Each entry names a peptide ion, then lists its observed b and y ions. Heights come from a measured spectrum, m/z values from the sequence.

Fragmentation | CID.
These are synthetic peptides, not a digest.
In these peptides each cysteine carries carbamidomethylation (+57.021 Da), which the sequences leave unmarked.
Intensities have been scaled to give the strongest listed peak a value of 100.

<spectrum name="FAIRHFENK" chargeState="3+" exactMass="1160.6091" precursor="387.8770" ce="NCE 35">
<moz>131.081 147.113 219.113 261.156 269.137 313.182 332.197 337.666 390.198 415.717 451.238 472.259 488.298 507.778 508.259 537.267 625.357 674.326 772.425 830.427</moz>
<y>1 3 14 14 8 16 1 4 1 11 25 100 2 61 66 11 7 1 1 1</y>
<label>"y2++" "y1" "b2" "y2" "y4++" "b5++" "b3" "y5++" "y3" "y6++" "b7++" "y7++" "b4" "y8++" "b8++" "y4" "b5" "y5" "b6" "y6"</label>
</spectrum>

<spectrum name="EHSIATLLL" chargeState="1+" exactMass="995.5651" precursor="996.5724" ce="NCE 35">
<moz>354.141 358.270 459.318 467.225 530.355 538.262 639.310 643.439 730.471 752.394 865.478 867.530</moz>
<y>1 1 1 2 1 6 7 1 2 48 100 1</y>
<label>"b3" "y3" "y4" "b4" "y5" "b5" "b6" "y6" "y7" "b7" "b8" "y8"</label>
</spectrum>

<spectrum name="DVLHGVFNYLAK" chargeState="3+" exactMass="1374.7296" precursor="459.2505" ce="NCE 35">
<moz>147.113 166.121 215.103 218.150 233.126 247.652 304.674 311.171 328.187 331.234 378.208 384.706 427.742 441.727 465.246 494.297 522.267 523.259 524.782 608.340 621.336 630.859 755.409 768.404 854.477 882.447 911.499 1045.510 1048.557 1158.594</moz>
<y>4 1 100 13 1 5 13 37 2 38 80 36 7 33 2 47 4 34 25 68 46 6 69 13 1 9 13 4 1 1</y>
<label>"y1" "y3++" "b2" "y2" "b4++" "y4++" "y5++" "b6++" "b3" "y3" "y6++" "b7++" "y7++" "b8++" "b4" "y4" "b5" "b9++" "y9++" "y5" "b6" "y11++" "y6" "b7" "y7" "b8" "y8" "b9" "y9" "b10"</label>
</spectrum>

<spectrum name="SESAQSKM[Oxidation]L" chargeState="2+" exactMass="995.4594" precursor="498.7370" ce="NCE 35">
<moz>217.082 279.137 304.114 347.184 375.151 390.700 407.232 433.190 455.221 494.264 590.242 622.323 693.360 718.337 780.392 865.372</moz>
<y>45 37 16 6 3 20 16 100 16 3 13 37 17 56 45 19</y>
<label>"b2" "y2" "b3" "y6++" "b4" "y7++" "y3" "b8++" "y8++" "y4" "b6" "y5" "y6" "b7" "y7" "b8"</label>
</spectrum>

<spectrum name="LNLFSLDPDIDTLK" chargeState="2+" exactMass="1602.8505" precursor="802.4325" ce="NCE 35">
<moz>228.134 260.197 341.218 361.245 401.221 458.735 476.271 488.287 515.277 558.793 575.319 589.356 632.327 688.403 688.869 704.383 801.435 803.430 900.483 916.462 1015.509 1029.546 1116.578 1128.594 1243.620 1263.647 1344.668 1376.731 1457.752 1490.774</moz>
<y>3 1 17 6 1 1 13 10 1 9 9 20 2 28 28 3 1 1 1 100 2 45 90 7 3 45 1 10 3 1</y>
<label>"b2" "y2" "b3" "y3" "y7++" "y8++" "y4" "b4" "y9++" "y10++" "b5" "y5" "y11++" "b6" "y12++" "y6" "y7" "b7" "b8" "y8" "b9" "y9" "y10" "b10" "b11" "y11" "b12" "y12" "b13" "y13"</label>
</spectrum>

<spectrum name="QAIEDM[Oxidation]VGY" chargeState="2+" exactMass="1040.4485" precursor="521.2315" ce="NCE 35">
<moz>182.081 200.103 239.103 313.187 338.171 442.230 485.206 557.257 600.233 704.292 729.276 803.360 842.360 860.382 913.397</moz>
<y>100 2 31 2 13 7 5 2 16 16 5 46 8 57 1</y>
<label>"y1" "b2" "y2" "b3" "y3" "b4" "y4" "b5" "y5" "b6" "y6" "b7" "y7" "b8" "y8"</label>
</spectrum>

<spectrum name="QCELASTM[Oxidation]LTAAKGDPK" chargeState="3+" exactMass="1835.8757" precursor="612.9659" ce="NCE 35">
<moz>180.100 244.166 289.096 308.177 359.193 394.219 416.214 524.279 531.223 544.309 574.803 602.260 618.319 653.837 686.383 689.292 710.379 711.342 739.853 774.901 787.431 790.340 797.366 845.892 854.916 900.515 937.375 1047.550 1050.459 1148.598 1151.507 1222.544 1293.581 1306.667</moz>
<y>1 46 5 1 1 10 2 9 4 6 9 15 4 47 4 3 12 8 4 11 5 5 100 6 7 1 2 1 1 1 1 1 1 1</y>
<label>"y3++" "y2" "b2" "y6++" "y3" "y8++" "y4" "y10++" "b4" "y5" "y11++" "b5" "y12++" "y13++" "y7" "b6" "y14++" "b13++" "b14++" "y15++" "y8" "b7" "b15++" "b16++" "y16++" "y9" "b8" "y10" "b9" "y11" "b10" "b11" "b12" "y13"</label>
</spectrum>

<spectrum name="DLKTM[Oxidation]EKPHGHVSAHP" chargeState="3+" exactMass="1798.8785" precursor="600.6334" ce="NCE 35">
<moz>206.103 229.118 253.130 324.167 352.677 357.213 411.199 421.207 458.261 469.733 480.247 533.781 548.776 577.287 645.817 647.326 671.820 695.351 704.347 722.344 734.339 738.867 774.385 786.391 841.406 842.915 842.933 862.434 938.459 1066.554 1096.546 1153.567 1389.694</moz>
<y>1 1 8 1 5 7 7 8 10 16 2 45 23 16 5 4 14 3 8 77 18 2 82 22 4 100 100 9 4 1 2 1 1</y>
<label>"y4++" "b2" "y2" "y3" "y7++" "b3" "y4" "y8++" "b4" "y9++" "b8++" "y10++" "b9++" "b10++" "b11++" "y6" "y12++" "b12++" "y7" "y13++" "b6" "b13++" "b14++" "y14++" "y8" "b15++" "y15++" "b7" "y9" "y10" "b9" "b10" "b12"</label>
</spectrum>

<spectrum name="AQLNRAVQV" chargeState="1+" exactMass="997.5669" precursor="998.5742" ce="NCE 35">
<moz>313.187 345.213 416.250 427.230 572.352 583.331 654.368 686.394 753.437 799.478 881.495 927.537</moz>
<y>4 1 1 8 12 57 20 13 32 13 100 4</y>
<label>"b3" "y3" "y4" "b4" "y5" "b5" "b6" "y6" "b7" "y7" "b8" "y8"</label>
</spectrum>

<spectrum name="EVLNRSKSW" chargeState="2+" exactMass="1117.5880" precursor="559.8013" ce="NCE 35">
<moz>205.097 229.118 254.132 292.129 332.182 342.202 350.193 389.204 414.240 420.224 445.746 456.245 457.756 495.280 507.256 612.346 663.357 699.378 777.400 827.473 890.484 914.505 989.553</moz>
<y>24 13 1 67 1 2 1 6 6 6 59 1 90 30 10 11 12 10 30 100 44 13 1</y>
<label>"y1" "b2" "y4++" "y2" "y5++" "b3" "b6++" "y6++" "b7++" "y3" "y7++" "b4" "b8++" "y8++" "y4" "b5" "y5" "b6" "y6" "b7" "y7" "b8" "y8"</label>
</spectrum>

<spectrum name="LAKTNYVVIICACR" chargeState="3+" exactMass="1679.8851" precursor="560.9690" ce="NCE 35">
<moz>175.119 185.128 283.612 313.223 335.150 340.154 346.192 395.727 396.696 406.187 414.271 445.261 446.231 495.765 501.803 528.314 566.217 577.296 634.318 638.360 673.879 679.301 691.377 748.889 753.894 784.408 790.446 792.385 889.514 891.454 1002.598 1115.682</moz>
<y>8 2 13 5 20 38 3 19 43 33 3 50 31 7 100 12 27 5 3 34 15 61 16 6 10 2 26 38 34 23 26 5</y>
<label>"y1" "b2" "y4++" "b3" "y2" "y5++" "b6++" "b7++" "y6++" "y3" "b4" "b8++" "y7++" "y8++" "b9++" "b5" "y4" "y9++" "y10++" "b11++" "b12++" "y5" "b6" "y12++" "b13++" "y13++" "b7" "y6" "b8" "y7" "b9" "b10"</label>
</spectrum>

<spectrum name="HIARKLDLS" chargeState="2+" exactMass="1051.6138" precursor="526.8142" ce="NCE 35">
<moz>219.134 251.150 288.174 322.187 334.161 360.237 366.224 401.743 417.751 447.245 458.285 474.293 575.340 606.383 719.468 731.441 802.478 834.494 915.562 947.578</moz>
<y>1 10 1 1 1 3 1 1 12 3 4 100 6 2 7 2 21 5 3 4</y>
<label>"y2" "b2" "y5++" "b3" "y3" "b6++" "y6++" "y7++" "b7++" "y4" "y8++" "b8++" "y5" "b5" "b6" "y6" "y7" "b7" "y8" "b8"</label>
</spectrum>

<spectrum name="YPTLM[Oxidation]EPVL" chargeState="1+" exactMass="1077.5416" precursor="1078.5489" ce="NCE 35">
<moz>328.223 362.171 457.266 475.255 604.301 622.291 717.385 751.333 818.433 848.386 915.486 947.454</moz>
<y>5 2 7 5 14 14 4 100 3 5 8 66</y>
<label>"y3" "b3" "y4" "b4" "y5" "b5" "y6" "b6" "y7" "b7" "y8" "b8"</label>
</spectrum>